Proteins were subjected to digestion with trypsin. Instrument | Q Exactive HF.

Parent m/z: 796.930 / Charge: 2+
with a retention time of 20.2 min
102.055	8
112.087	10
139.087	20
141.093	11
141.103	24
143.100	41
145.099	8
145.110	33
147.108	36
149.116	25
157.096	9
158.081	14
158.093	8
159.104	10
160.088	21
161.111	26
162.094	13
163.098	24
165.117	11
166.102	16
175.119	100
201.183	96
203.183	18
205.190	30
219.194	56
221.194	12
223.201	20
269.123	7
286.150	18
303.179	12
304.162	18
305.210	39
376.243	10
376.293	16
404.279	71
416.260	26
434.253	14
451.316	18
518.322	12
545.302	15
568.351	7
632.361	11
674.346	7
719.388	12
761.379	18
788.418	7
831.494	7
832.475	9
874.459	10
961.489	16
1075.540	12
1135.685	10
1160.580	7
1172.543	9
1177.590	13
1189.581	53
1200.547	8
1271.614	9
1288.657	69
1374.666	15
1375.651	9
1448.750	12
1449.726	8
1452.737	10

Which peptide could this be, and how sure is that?
[+304.2054]-VNNSLSEELQR
Match confidence: confident

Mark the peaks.
175.119: y1
303.179: y2
416.260: y3
545.302: y4
674.346: y5
761.379: y6
874.459: y7
961.489: y8
1075.540: y9
1189.581: y10
404.279: b1
518.322: b2
632.361: b3
719.388: b4
832.475: b5
1177.590: b8
158.093: y1-NH3
286.150: y2-NH3
1172.543: y10-NH3
1160.580: b8-NH3
376.293: a1
788.418: parent-NH3^2+
102.055: E immonium
112.087: R-NH3 immonium
305.210: tag ion